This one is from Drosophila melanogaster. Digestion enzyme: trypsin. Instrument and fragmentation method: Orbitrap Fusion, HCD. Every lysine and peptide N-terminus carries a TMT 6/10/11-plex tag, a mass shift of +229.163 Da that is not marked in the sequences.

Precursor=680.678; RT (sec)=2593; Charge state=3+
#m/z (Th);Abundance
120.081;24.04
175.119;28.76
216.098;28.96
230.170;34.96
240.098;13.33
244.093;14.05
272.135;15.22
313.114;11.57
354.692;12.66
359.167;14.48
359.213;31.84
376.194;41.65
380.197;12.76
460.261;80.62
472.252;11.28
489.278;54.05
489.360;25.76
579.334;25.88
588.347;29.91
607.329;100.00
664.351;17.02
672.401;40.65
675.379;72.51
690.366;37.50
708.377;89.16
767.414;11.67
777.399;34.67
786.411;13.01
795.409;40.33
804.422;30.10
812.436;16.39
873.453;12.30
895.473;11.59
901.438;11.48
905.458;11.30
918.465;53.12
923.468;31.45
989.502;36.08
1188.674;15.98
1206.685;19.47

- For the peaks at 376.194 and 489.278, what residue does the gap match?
  The separation is 113.084, consistent with leucine or isoleucine (L/I) at residue mass 113.084.

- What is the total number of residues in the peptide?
  The peptide is 16 residues long.

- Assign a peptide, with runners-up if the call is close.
  ETFTSQQANESVLSNR (99%)

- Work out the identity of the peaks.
  imm F at 120.081, y1 at 175.119, internal-SQ at 216.098, tag ion at 230.170, internal-NE at 244.093, y2-NH3 at 272.135, y3-NH3 at 359.167, b1 at 359.213, y3 at 376.194, b2 at 460.261, y4-NH3 at 472.252, y4 at 489.278, a3 at 579.334, y5 at 588.347, b3 at 607.329, y6 at 675.379, b4-H2O at 690.366, b4 at 708.377, a5 at 767.414, b5-H2O at 777.399, y7-H2O at 786.411, b5 at 795.409, y7 at 804.422, a6 at 895.473, y8-NH3 at 901.438, b6-H2O at 905.458, y8 at 918.465, b6 at 923.468, y9 at 989.502

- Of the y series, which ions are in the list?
  y1, y3, y4, y5, y6, y7, y8 and y9.

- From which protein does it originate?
  Nuclear pore complex protein Nup98-Nup96 (Nup98-96, Q9VCH5), residues 834 to 849.